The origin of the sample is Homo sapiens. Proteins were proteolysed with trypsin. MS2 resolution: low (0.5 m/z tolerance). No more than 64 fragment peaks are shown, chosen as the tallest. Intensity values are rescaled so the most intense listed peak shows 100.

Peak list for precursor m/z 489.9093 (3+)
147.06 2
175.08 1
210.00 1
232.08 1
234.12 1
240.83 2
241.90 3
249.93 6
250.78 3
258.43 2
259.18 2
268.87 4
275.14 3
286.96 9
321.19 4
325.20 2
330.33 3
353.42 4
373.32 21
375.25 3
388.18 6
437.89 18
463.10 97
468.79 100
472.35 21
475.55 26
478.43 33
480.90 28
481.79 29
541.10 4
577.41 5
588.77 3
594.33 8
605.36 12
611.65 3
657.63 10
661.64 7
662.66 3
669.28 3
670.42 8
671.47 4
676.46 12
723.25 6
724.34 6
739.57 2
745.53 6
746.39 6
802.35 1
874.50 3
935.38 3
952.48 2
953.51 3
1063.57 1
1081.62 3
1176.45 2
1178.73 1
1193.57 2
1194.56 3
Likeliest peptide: no peptide assigned